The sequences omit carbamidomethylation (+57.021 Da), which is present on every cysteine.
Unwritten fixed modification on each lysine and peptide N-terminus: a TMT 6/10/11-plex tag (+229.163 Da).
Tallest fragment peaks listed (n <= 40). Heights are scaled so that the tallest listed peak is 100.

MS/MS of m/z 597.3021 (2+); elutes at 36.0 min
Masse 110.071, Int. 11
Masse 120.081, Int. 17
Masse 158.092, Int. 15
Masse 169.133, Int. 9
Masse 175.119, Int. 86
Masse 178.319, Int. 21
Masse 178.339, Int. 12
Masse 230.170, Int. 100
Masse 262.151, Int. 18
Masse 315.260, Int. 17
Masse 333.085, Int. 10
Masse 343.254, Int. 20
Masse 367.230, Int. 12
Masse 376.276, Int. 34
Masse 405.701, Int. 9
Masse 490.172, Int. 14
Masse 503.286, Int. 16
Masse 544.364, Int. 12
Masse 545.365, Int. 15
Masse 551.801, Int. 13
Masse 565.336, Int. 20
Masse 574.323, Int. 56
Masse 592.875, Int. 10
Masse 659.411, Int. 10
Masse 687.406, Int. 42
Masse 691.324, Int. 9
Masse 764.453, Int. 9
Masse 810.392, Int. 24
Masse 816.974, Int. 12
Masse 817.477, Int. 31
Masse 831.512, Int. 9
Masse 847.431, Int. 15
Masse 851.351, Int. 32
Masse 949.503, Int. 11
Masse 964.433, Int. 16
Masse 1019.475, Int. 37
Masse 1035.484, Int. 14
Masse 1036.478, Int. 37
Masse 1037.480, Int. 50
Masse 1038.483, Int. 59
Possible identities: {"LCAICGDR": "weak, 50%", "ICAICGDR": "weak, 50%"}
Mass alone cannot separate the I and L versions.
Measured neutral mass: 1192.590 Da
Annotation, assuming the first:
Masse 110.071, Int. 11 [n/a]
Masse 120.081, Int. 17 [n/a]
Masse 158.092, Int. 15 [y1-17]
Masse 169.133, Int. 9 [n/a]
Masse 175.119, Int. 86 [y1]
Masse 178.319, Int. 21 [n/a]
Masse 178.339, Int. 12 [n/a]
Masse 230.170, Int. 100 [whole tag]
Masse 262.151, Int. 18 [n/a]
Masse 315.260, Int. 17 [a1]
Masse 333.085, Int. 10 [int(CGD)]
Masse 343.254, Int. 20 [b1]
Masse 367.230, Int. 12 [n/a]
Masse 376.276, Int. 34 [n/a]
Masse 405.701, Int. 9 [n/a]
Masse 490.172, Int. 14 [y4-17]
Masse 503.286, Int. 16 [b2]
Masse 544.364, Int. 12 [n/a]
Masse 545.365, Int. 15 [n/a]
Masse 551.801, Int. 13 [n/a]
Masse 565.336, Int. 20 [n/a]
Masse 574.323, Int. 56 [b3]
Masse 592.875, Int. 10 [n/a]
Masse 659.411, Int. 10 [a4]
Masse 687.406, Int. 42 [b4]
Masse 691.324, Int. 9 [y6]
Masse 764.453, Int. 9 [n/a]
Masse 810.392, Int. 24 [n/a]
Masse 816.974, Int. 12 [n/a]
Masse 817.477, Int. 31 [n/a]
Masse 831.512, Int. 9 [n/a]
Masse 847.431, Int. 15 [b5]
Masse 851.351, Int. 32 [y7]
Masse 949.503, Int. 11 [n/a]
Masse 964.433, Int. 16 [n/a]
Masse 1019.475, Int. 37 [n/a]
Masse 1035.484, Int. 14 [n/a]
Masse 1036.478, Int. 37 [n/a]
Masse 1037.480, Int. 50 [n/a]
Masse 1038.483, Int. 59 [n/a]

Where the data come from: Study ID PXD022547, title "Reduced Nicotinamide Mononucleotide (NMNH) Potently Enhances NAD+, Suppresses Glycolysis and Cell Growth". Derived from Homo sapiens. Experimental condition: material: cultured cells. The peptides result from digestion with trypsin. Tandem mass spectra were obtained on Orbitrap Fusion Lumos by means of HCD fragmentation.